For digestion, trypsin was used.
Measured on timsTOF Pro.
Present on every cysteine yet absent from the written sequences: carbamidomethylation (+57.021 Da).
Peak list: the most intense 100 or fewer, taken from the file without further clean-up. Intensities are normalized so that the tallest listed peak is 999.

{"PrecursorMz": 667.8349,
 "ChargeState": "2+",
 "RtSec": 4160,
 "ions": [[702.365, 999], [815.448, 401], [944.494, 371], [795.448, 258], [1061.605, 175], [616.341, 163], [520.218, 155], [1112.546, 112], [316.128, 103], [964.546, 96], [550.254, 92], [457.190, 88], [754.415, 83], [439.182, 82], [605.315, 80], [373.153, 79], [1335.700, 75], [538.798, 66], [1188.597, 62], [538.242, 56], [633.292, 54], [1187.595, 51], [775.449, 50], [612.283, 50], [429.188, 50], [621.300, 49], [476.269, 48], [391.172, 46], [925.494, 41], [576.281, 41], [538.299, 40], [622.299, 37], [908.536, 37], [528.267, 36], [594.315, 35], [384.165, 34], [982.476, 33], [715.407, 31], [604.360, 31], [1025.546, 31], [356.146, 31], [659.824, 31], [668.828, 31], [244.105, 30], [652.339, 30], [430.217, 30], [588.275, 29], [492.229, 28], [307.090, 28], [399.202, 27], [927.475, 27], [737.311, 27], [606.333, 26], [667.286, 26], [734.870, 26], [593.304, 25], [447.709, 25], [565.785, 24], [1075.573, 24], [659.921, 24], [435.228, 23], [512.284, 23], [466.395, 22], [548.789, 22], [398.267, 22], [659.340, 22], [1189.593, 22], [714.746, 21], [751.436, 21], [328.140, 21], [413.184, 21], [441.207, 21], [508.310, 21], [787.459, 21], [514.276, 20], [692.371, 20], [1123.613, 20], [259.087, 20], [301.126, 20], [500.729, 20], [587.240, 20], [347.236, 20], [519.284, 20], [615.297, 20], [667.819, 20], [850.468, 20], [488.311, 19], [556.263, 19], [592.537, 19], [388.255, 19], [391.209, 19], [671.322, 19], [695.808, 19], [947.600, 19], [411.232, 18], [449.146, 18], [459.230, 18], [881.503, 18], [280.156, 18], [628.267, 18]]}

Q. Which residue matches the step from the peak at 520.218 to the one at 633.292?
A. A residue mass of 113.084, that of leucine or isoleucine (L/I), matches the observed gap of 113.074.

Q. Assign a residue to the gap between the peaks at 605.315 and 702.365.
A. Observed difference: 97.050. Matching residue: proline (P). Residue mass: 97.053.

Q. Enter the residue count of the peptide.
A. Number of residues: 11.

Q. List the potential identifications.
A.
  FGWELPEETVK (prob. 0.99)

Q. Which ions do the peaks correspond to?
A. {"702.37": "y6+", "815.45": "y7+", "944.49": "y8+", "520.22": "b4+", "1112.55": "y9-H2O+", "316.13": "WE internal", "457.19": "PEET internal", "605.32": "y5+", "1188.60": "y10+ isotope", "633.29": "b5+", "1187.60": "y10+", "476.27": "y4+", "391.17": "b3+", "356.15": "PEE internal", "588.28": "y5-NH3+", "927.48": "y8-NH3+", "565.79": "y9++", "1189.59": "y10+ 2nd isotope", "615.30": "b5-H2O+", "556.26": "PEETV internal"}